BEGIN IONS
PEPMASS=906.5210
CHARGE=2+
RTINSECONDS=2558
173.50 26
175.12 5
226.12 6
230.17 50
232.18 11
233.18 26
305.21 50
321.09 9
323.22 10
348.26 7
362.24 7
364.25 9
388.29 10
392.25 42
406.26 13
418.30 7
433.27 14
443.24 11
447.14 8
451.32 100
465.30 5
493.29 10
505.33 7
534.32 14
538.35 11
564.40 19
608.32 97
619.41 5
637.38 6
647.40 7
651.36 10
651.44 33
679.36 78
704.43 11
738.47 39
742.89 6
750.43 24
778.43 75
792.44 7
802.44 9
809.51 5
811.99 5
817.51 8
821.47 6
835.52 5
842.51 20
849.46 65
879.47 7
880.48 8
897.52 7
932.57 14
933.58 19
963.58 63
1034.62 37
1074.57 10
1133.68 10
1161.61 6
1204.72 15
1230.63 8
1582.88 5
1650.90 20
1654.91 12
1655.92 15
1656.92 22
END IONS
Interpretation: [TMTpro]-STDAVAGPASSLK[TMTpro]
ID confidence: 0.98
Monoisotopic mass: 1811.0286 Da
Share of listed intensity explained: 65%
Bond coverage: 11 of 12
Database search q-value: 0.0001
Order not fixed by the main ion series: G7-P8
Peak annotations:
int. AGP: 226.12
cleaved tag: 305.21
a1: 364.25
b1: 392.25
y1: 451.32
a2: 465.30
b2: 493.29
y2: 564.40
b3: 608.32
a4: 651.36
y3: 651.44
b4: 679.36
y4: 738.47
a5: 750.43
b5: 778.43
y5: 809.51
a6: 821.47
b6: 849.46
p-H2O++: 897.52
y7: 963.58
y8: 1034.62
b9: 1074.57
y9: 1133.68
b10: 1161.61
y10: 1204.72
b11-H2O: 1230.63

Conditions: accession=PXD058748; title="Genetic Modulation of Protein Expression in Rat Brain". The sample derives from Rattus norvegicus. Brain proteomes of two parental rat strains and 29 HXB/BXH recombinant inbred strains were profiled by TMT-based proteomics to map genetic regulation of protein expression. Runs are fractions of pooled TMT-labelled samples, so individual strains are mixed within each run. Experimental condition: material: whole brain. Enzyme used for proteolysis: trypsin. Fragmentation by HCD; spectra measured on Orbitrap Fusion.